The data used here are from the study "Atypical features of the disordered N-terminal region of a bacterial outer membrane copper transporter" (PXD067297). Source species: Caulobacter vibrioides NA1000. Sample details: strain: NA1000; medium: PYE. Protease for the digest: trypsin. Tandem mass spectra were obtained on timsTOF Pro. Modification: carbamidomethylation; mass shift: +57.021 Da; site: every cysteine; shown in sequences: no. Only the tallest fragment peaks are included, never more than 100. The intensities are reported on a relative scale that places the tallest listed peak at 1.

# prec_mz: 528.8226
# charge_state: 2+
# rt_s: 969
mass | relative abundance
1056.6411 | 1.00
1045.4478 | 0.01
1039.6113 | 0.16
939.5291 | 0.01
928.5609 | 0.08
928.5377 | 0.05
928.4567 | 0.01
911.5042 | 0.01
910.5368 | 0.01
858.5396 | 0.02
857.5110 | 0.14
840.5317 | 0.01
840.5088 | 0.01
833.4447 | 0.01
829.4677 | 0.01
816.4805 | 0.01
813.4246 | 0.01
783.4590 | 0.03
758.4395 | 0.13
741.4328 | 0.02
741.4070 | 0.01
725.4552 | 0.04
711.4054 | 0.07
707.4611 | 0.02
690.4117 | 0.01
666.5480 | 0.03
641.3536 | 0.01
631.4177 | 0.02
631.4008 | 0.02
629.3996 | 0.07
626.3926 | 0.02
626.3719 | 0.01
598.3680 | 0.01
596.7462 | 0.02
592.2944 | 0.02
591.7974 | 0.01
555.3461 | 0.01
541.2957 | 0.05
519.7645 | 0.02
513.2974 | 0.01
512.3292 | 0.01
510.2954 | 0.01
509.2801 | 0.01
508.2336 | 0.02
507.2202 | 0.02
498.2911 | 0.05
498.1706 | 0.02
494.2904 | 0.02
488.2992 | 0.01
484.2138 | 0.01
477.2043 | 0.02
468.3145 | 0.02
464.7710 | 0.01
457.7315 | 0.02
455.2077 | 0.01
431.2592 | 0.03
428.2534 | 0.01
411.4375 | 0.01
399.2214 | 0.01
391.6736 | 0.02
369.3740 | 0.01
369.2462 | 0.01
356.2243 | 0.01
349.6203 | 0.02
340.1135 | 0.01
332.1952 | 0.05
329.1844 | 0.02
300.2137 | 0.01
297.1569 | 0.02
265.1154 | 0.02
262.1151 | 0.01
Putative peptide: KAVEVVVNAK, 0.99
Mods: none
Theoretical neutral mass: 1055.6339 Da
Precursor mass error: -3.1 ppm
Intensity explained: 58%
Bonds covered: 7 of 9
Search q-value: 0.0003
From protein: Gamma-glutamyl phosphate reductase (proA, Q9A2X6)
Fragment matches: 332.1952 y3; 431.2592 y4; 629.3996 y6; 758.4395 y7; 857.5110 y8; 928.5377 y9; 464.7710 y9^2+; 428.2534 b4; 626.3926 b6; 725.4552 b7; 910.5368 b9; 513.2974 y5-NH3; 741.4070 y7-NH3; 911.5042 y9-NH3; 510.2954 b5-NH3; 1056.6411 precursor; 399.2214 internal AVEV